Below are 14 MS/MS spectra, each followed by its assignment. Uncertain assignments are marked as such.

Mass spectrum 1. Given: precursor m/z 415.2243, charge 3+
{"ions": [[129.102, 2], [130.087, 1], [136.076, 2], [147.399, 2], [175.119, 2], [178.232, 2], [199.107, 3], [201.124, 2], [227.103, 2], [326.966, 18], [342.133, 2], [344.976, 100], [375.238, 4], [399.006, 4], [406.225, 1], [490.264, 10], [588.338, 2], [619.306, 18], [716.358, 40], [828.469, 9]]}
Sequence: not identified
Neutral mass: 1242.651 Da

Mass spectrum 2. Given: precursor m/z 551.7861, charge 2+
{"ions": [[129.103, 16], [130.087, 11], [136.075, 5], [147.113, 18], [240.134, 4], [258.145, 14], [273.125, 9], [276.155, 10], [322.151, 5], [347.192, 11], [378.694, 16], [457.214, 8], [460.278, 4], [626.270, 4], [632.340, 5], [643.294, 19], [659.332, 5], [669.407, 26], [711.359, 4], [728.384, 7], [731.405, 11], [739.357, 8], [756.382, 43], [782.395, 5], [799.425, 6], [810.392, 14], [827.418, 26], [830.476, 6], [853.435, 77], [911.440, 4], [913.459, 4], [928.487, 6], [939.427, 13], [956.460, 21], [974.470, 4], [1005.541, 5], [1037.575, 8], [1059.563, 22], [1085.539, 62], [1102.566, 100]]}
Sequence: no reliable match
Neutral mass: 1101.558 Da

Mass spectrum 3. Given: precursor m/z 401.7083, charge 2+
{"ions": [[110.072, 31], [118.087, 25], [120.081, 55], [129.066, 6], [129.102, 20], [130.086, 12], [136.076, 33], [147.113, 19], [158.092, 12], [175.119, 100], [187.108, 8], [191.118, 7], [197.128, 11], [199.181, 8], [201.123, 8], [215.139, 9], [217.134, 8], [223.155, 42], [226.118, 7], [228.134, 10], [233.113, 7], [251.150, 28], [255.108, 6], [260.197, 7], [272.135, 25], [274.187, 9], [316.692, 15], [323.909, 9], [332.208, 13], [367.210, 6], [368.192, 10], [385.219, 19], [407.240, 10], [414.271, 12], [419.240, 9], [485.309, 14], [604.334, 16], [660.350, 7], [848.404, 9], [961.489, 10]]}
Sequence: HIVGYDV
Est. probability: 0.55
Neutral mass: 801.402 Da
Peak assignments:
ion	m/z
immonium H	110.072
y(1)	118.087
immonium Y	136.076
a(2)	223.155
y(2)	233.113
b(2)	251.150
b(3)-H2O	332.208
b(4)	407.240

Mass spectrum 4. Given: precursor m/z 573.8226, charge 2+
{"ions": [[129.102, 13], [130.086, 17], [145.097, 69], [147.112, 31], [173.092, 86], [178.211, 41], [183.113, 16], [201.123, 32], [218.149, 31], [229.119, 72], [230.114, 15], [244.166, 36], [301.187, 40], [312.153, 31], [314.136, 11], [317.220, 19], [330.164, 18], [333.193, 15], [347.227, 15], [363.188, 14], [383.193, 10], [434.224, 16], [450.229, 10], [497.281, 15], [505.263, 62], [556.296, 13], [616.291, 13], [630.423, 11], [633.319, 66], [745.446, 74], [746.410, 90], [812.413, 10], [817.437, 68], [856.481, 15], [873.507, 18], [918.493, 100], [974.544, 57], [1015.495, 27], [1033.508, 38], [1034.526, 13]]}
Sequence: TATSHRFKAK
Est. probability: 0.75
Neutral mass: 1145.631 Da
Peak assignments:
ion	m/z
y(1)-H2O	129.102
y(1)-NH3	130.086
a(2)	145.097
y(1)	147.112
b(2)	173.092
y(2)-NH3	201.123
y(2)	218.149
y(7)-NH3	856.481
y(7)	873.507
y(8)	974.544

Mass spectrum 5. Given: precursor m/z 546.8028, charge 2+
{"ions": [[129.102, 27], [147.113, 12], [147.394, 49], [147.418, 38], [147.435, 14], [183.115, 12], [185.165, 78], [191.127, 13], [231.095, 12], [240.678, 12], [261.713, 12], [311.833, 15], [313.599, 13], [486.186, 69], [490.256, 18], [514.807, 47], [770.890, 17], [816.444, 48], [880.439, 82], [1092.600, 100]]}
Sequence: no reliable match
Neutral mass: 1091.591 Da

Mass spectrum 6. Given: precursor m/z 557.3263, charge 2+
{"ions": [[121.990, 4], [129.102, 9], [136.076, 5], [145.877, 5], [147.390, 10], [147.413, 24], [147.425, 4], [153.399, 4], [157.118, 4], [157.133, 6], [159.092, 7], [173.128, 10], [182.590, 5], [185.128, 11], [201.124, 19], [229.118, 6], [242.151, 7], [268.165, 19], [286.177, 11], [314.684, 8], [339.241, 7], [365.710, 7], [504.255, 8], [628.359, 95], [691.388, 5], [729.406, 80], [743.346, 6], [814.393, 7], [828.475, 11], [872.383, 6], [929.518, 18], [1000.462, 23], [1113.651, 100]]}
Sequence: LATVTPPMRK
Est. probability: 0.85
Neutral mass: 1112.638 Da
Peak assignments:
ion	m/z
y(1)-H2O	129.102
a(2)	157.133
int. TV-CO	173.128
b(2)	185.128
int. TV	201.124
b(3)-H2O	268.165
b(3)	286.177
y(5)++	314.684
y(5)	628.359
y(6)	729.406
y(7)	828.475
y(8)	929.518

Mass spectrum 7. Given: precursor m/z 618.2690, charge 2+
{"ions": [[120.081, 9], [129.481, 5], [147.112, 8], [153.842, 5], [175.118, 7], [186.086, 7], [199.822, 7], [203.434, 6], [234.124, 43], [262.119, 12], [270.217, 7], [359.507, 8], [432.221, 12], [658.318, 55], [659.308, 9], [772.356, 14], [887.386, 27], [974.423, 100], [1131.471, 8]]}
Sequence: NFSDNPEGAER
Est. probability: 0.98
Taxon: Trichoplusia ni
Neutral mass: 1234.523 Da
Peak assignments:
ion	m/z
immonium F	120.081
y(1)	175.118
a(2)	234.124
b(2)	262.119
y(4)	432.221
y(6)	658.318
y(7)	772.356
y(8)	887.386
y(9)	974.423

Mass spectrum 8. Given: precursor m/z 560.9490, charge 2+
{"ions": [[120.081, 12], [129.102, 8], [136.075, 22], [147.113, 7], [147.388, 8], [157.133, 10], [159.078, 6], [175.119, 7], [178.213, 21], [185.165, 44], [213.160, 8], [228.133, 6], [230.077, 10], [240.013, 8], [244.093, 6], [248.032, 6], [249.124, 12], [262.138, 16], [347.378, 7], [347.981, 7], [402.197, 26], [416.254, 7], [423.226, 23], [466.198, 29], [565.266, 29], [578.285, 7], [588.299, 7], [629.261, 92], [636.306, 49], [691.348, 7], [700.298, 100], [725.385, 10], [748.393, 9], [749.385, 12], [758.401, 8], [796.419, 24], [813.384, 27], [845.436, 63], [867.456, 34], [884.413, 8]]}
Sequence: unidentified
Neutral mass: 1119.883 Da

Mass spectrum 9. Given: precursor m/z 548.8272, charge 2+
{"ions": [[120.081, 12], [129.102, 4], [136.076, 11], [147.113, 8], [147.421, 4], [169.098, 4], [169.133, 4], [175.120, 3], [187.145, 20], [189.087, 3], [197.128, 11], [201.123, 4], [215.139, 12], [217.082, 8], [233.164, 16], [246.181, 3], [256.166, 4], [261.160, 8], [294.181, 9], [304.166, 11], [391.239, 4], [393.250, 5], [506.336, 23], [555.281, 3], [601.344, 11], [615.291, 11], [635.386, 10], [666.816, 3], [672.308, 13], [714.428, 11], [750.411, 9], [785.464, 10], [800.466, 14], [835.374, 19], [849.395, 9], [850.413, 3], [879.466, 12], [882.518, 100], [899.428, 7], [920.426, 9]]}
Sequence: TLPAINALQR
Est. probability: 0.95
Taxon: Trichoplusia ni
Neutral mass: 1095.640 Da
Peak assignments:
ion	m/z
int. PA	169.098
y(1)	175.120
a(2)	187.145
b(2)-H2O	197.128
b(2)	215.139
b(3)-H2O	294.181
y(5)	601.344
y(6)	714.428
y(7)	785.464
y(8)	882.518

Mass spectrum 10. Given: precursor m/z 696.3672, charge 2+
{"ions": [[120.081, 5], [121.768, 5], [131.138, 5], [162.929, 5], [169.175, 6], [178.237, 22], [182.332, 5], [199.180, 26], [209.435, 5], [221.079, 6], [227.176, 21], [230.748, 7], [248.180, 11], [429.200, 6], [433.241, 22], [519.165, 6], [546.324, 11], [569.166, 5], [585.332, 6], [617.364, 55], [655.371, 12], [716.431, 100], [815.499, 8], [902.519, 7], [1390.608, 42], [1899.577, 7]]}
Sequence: no peptide assigned
Neutral mass: 1390.720 Da

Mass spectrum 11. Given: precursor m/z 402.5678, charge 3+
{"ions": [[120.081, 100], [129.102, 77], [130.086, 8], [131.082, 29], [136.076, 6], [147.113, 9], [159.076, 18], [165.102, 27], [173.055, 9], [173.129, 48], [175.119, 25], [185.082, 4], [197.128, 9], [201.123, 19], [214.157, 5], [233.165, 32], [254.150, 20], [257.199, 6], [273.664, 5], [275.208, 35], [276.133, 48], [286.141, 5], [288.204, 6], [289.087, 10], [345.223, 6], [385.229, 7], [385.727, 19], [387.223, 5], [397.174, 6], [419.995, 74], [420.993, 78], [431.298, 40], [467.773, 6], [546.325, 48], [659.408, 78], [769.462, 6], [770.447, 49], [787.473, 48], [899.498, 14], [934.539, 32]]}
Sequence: none found
Neutral mass: 1204.682 Da

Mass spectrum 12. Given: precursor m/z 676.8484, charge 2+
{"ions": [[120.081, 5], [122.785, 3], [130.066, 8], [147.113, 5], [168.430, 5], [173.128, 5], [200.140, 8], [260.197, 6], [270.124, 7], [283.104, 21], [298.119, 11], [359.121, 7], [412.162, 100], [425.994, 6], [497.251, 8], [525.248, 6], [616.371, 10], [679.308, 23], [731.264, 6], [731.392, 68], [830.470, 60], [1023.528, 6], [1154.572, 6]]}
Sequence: no peptide assigned
Neutral mass: 1351.682 Da

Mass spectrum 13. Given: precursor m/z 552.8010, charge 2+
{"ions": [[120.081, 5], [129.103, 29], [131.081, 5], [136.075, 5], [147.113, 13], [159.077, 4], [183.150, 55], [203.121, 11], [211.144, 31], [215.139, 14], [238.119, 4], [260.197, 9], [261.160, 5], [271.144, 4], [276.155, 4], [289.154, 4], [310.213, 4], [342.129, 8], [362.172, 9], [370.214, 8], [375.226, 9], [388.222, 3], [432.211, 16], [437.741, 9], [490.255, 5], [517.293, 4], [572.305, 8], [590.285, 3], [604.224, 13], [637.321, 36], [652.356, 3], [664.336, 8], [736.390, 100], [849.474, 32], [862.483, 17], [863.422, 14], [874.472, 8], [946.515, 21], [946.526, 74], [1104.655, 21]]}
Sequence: ASPIVFDVEK
Est. probability: 0.99
Taxon: Trichoplusia ni
Neutral mass: 1103.587 Da
Peak assignments:
ion	m/z
immonium F	120.081
y(1)-H2O	129.103
a(2)	131.081
y(1)	147.113
b(2)	159.077
int. PI-CO	183.150
int. PI	211.144
b(3)-H2O	238.119
y(2)	276.155
int. PIV	310.213
int. VFD	362.172
y(3)	375.226
y(4)	490.255
int. PIVFD	572.305
y(5)	637.321
y(6)	736.390
y(7)	849.474
y(8)	946.526

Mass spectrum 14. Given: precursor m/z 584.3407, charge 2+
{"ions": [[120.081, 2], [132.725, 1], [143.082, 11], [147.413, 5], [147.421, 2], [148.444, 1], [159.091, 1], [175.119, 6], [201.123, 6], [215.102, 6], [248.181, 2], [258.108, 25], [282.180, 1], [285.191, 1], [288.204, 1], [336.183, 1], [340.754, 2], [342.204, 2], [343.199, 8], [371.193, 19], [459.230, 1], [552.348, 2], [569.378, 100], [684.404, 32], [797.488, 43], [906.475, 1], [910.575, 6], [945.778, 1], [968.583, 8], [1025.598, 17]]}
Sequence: none found
Neutral mass: 1166.667 Da

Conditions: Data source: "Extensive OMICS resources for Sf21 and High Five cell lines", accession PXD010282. Organisms in this study: Spodoptera frugiperda and Trichoplusia ni. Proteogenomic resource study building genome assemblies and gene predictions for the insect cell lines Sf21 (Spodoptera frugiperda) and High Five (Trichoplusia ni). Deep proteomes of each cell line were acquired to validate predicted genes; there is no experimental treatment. Proteins were cut into peptides with trypsin. The software merged each recognised isotope cluster into one peak at charge 1.